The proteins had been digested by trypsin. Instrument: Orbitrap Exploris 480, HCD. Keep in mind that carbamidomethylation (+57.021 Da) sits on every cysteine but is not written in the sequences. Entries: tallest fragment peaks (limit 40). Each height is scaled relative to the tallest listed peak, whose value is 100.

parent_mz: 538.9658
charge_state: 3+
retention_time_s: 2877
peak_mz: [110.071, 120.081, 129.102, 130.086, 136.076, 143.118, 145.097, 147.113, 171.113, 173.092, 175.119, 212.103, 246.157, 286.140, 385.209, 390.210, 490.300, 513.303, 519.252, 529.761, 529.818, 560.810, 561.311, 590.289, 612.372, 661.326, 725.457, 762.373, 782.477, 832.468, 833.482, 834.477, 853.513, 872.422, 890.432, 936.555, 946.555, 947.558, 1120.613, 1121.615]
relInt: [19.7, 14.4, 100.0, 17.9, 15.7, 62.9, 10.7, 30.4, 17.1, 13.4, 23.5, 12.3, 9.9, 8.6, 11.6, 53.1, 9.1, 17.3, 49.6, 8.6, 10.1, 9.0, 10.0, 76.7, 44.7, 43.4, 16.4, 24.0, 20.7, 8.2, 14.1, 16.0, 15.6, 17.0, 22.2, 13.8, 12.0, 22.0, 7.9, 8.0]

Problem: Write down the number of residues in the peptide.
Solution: Residue count: 17.

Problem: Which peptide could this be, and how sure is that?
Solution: KVGEVVIGATAAEGGTR [confident]

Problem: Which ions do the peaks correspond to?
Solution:
590.289 → y6
143.118 → int IG-CO
390.210 → y4
519.252 → y5
612.372 → b6
661.326 → y7
762.373 → y8
175.119 → y1
890.432 → y10
782.477 → b8
513.303 → b5
171.113 → int IG
872.422 → y10-H2O
725.457 → b7
853.513 → b9
936.555 → b10-H2O
173.092 → int AT
385.209 → int VGEV
145.097 → int AT-CO
286.140 → int VGE